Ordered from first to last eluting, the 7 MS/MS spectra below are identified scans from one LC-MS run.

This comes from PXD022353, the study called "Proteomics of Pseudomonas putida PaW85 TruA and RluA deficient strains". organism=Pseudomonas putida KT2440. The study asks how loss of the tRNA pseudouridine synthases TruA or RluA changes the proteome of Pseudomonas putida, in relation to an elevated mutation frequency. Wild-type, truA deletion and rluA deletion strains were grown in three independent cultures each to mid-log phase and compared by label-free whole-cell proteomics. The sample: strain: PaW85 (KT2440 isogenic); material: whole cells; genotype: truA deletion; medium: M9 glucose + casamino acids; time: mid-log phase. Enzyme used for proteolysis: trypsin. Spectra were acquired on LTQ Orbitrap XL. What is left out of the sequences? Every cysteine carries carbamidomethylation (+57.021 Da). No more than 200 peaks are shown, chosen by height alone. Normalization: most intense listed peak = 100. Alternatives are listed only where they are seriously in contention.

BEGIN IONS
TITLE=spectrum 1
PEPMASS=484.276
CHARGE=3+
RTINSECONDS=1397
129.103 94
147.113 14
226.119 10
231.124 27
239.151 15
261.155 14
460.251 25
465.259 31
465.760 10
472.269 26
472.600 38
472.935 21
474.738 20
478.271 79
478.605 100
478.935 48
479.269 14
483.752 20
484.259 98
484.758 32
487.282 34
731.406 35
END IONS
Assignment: QKKHPTGTIAQNK
Match confidence: 0.90
Monoisotopic mass: 1449.8052 Da
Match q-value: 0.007
Protein match: SsrA-binding protein (smpB, Q88DT6)
Residues: 4-16
Order taken from the database: Q1-H4, P5-T6, G7-I9, A10-Q11
Labelled peaks:
* 147.113 = y1
* 261.155 = y2
* 460.251 = y4
* 731.406 = y7
* 465.259 = y9²⁺
* 129.103 = y1-H2O
* 239.151 = b2-H2O
* 487.282 = b9-H2O²⁺
* 478.271 = p-H2O³⁺
* 478.605 = p-NH3³⁺
* 465.760 = y9²⁺ M+1
* 478.935 = p-NH3³⁺ M+1
* 479.269 = p-NH3³⁺ M+2

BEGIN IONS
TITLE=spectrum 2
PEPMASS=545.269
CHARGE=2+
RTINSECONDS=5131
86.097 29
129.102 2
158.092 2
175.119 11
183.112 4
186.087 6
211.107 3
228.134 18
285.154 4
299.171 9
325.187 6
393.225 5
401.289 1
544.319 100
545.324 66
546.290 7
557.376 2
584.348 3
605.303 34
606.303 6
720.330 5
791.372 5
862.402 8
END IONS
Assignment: LNAADPDFAR
Match confidence: 0.99
Monoisotopic mass: 1088.5251 Da
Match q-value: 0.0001
Protein match: Histidinol dehydrogenase (hisD, P59400)
Residues: 10-19
Order taken from the database: L1-N2, P6-D7, F8-A9
Labelled peaks:
* 175.119 = y1
* 393.225 = y3
* 605.303 = y5
* 720.330 = y6
* 791.372 = y7
* 862.402 = y8
* 228.134 = b2
* 299.171 = b3
* 158.092 = y1-NH3
* 211.107 = b2-NH3
* 186.087 = NA internal
* 86.097 = immonium L/I
* 606.303 = y5 M+1

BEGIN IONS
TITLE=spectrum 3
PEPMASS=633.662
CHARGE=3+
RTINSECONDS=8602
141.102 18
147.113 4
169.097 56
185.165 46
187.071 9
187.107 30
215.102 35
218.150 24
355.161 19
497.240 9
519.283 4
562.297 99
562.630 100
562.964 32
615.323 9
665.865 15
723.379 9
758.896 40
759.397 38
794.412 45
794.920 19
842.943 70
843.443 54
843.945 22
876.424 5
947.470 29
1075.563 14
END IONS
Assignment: VDPAADAALKADLEATEAK
Match confidence: 0.99
Monoisotopic mass: 1897.9633 Da
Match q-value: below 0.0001
Protein match: Imelysin-like domain-containing protein (PP_0913, Q88PD7)
Residues: 361-379
Order taken from the database: V1-D2, A7-L9, D12-E14, A15-E17
Labelled peaks:
* 147.113 = y1
* 218.150 = y2
* 519.283 = y5
* 876.424 = y8
* 947.470 = y9
* 1075.563 = y10
* 665.865 = y13²⁺
* 723.379 = y14²⁺
* 758.896 = y15²⁺
* 794.412 = y16²⁺
* 842.943 = y17²⁺
* 562.297 = y17³⁺
* 215.102 = b2
* 187.107 = a2
* 141.102 = PA-CO internal
* 169.097 = PA internal
* 187.071 = AD internal
* 355.161 = DPAA internal
* 562.630 = y17³⁺ M+1
* 562.964 = y17³⁺ M+2
* 759.397 = y15²⁺ M+1
* 794.920 = y16²⁺ M+1
* 843.443 = y17²⁺ M+1
* 843.945 = y17²⁺ M+2

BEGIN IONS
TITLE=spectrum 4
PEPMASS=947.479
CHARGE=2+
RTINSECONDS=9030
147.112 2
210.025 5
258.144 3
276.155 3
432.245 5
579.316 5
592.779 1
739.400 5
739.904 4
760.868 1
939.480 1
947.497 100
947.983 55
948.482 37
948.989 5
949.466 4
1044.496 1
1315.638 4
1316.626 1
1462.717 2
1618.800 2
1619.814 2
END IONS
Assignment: TAEDERTLQASIFGVEK
Match confidence: 0.90
Monoisotopic mass: 1892.9480 Da
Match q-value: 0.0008
Protein match: site-specific DNA-methyltransferase (adenine-specific) (hsdM, Q88DS8)
Residues: 211-227
Order taken from the database: T1-D4, E5-Q9, A10-I12, G14-V15
Labelled peaks:
* 147.112 = y1
* 276.155 = y2
* 432.245 = y4
* 579.316 = y5
* 739.400 = y13²⁺
* 1044.496 = b9
* 1315.638 = b12
* 1462.717 = b13
* 1618.800 = b15
* 258.144 = y2-H2O
* 592.779 = b11-H2O²⁺
* 739.904 = y13²⁺ M+1
* 1619.814 = b15 M+1

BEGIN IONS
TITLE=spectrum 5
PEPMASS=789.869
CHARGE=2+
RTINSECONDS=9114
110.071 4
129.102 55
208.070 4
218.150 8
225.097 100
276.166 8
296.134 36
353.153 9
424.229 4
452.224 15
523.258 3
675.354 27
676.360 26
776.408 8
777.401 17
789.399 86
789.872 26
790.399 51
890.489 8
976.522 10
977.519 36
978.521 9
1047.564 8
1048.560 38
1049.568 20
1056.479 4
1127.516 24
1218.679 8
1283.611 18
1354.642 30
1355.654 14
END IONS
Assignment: SHAGVASCMFEALAK
Match confidence: 0.90
Monoisotopic mass: 1577.7330 Da
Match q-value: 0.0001
Protein match: Aspartate kinase (PP_4473, Q88EI9)
Residues: 352-366
Order taken from the database: S1-H2, S7-L13, A14-K15
Labelled peaks:
* 218.150 = y2
* 1056.479 = y9
* 1127.516 = y10
* 1283.611 = y12
* 1354.642 = y13
* 225.097 = b2
* 296.134 = b3
* 353.153 = b4
* 452.224 = b5
* 523.258 = b6
* 129.102 = y1-H2O
* 424.229 = a5
* 789.872 = p²⁺
* 110.071 = immonium H
* 1355.654 = y13 M+1

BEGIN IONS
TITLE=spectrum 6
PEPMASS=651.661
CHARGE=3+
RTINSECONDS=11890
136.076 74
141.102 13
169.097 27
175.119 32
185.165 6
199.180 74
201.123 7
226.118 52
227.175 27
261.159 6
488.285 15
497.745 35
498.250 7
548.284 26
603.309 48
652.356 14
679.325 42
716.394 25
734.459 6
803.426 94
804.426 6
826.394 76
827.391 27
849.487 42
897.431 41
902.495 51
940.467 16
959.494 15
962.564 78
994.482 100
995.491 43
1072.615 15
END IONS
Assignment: ILADKEASMPAFMEMIR
Match confidence: 0.90
Monoisotopic mass: 1951.9570 Da
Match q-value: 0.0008
Protein match: Glutathione S-transferase (PP_0183, Q88RE7)
Residues: 200-216
Order taken from the database: A3-M9, E14-I16
Labelled peaks:
* 175.119 = y1
* 548.284 = y4
* 679.325 = y5
* 826.394 = y6
* 897.431 = y7
* 994.482 = y8
* 497.745 = y8²⁺
* 227.175 = b2
* 959.494 = b9
* 199.180 = a2
* 141.102 = PA-CO internal
* 169.097 = PA internal
* 498.250 = y8²⁺ M+1
* 827.391 = y6 M+1
* 995.491 = y8 M+1

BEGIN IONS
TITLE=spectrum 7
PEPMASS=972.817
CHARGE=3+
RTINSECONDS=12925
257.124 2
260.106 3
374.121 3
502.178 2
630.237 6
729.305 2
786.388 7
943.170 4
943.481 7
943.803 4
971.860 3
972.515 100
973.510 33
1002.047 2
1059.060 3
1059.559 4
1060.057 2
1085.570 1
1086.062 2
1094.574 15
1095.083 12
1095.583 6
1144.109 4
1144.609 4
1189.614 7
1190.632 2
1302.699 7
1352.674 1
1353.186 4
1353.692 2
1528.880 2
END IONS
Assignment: (-17.03)-QMMQQVADTDASVLILGESGTGKEVVAR
Match confidence: 0.90
Monoisotopic mass: 2915.4369 Da
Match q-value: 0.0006
Protein match: Transcriptional regulator FleQ (fleQ, Q88ET0)
Residues: 158-185
Order taken from the database: Q1-M3, D8-V13, G17-R28
Labelled peaks:
* 1189.614 = y12
* 1302.699 = y13
* 1528.880 = y15
* 1059.060 = y21²⁺
* 1094.574 = y22²⁺
* 1144.109 = y23²⁺
* 374.121 = b3
* 502.178 = b4
* 630.237 = b5
* 729.305 = b6
* 1085.570 = y22-H2O²⁺
* 1086.062 = y22-NH3²⁺
* 257.124 = QQ internal
* 260.106 = MQ internal
* 1059.559 = y21²⁺ M+1
* 1060.057 = y21²⁺ M+2
* 1095.083 = y22²⁺ M+1
* 1095.583 = y22²⁺ M+2
* 1144.609 = y23²⁺ M+1